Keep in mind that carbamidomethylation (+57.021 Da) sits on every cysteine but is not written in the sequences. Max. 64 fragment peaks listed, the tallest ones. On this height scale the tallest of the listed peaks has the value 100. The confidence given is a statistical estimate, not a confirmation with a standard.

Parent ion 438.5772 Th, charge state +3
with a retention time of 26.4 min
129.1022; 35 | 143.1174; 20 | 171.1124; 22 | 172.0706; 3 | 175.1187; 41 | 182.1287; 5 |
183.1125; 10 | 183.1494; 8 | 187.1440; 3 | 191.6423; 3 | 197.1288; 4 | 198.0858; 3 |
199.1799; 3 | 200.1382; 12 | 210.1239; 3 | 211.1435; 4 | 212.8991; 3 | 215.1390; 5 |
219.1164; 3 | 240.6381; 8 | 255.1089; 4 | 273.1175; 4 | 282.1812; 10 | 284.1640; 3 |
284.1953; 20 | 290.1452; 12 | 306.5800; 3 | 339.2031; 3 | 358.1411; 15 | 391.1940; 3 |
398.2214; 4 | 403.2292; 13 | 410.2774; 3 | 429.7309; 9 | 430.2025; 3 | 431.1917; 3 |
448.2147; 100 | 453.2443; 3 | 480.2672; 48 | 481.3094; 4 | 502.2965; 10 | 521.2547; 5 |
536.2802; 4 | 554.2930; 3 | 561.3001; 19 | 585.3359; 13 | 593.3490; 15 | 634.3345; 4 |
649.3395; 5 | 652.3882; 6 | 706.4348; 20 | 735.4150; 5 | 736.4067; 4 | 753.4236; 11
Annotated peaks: IG-CO internal at 143.1174 | IG internal at 171.1124 | GN internal at 172.0706 | y(1) at 175.1187 | b(2)-H2O at 182.1287 | b(2)-NH3 at 183.1125 | PL-CO internal at 183.1494 | TI-CO internal at 187.1440 | b(4)-NH3²⁺ at 197.1288 | b(2) at 200.1382 | PL internal at 211.1435 | TI internal at 215.1390 | y(2)-NH3 at 273.1175 | APL internal at 282.1812 | y(2) at 290.1452 | PLAG internal at 339.2031 | y(3) at 391.1940 | b(4) at 410.2774 | y(4)-H2O at 430.2025 | y(4)-NH3 at 431.1917 | y(4) at 448.2147 | PLAGN internal at 453.2443 | b(5) at 481.3094 | PLAGNT internal at 554.2930 | y(5) at 561.3001 | b(7) at 652.3882 | b(8)-H2O at 735.4150 | b(8)-NH3 at 736.4067 | b(8) at 753.4236
Potential peptides:
- KAPLAGNTIGTDR	0.99
PTMs: none | Elemental formula: C55H96N18O19 | Calculated monoisotopic mass: 1312.7099 Da | Matched intensity: 57% | Bonds covered: 9 of 12 | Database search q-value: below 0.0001

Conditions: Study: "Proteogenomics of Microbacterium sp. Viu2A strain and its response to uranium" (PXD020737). The material is from Microbacterium sp. Sample conditions: strain: Viu2A. Enzyme used for proteolysis: trypsin. Instrument: Q Exactive HF.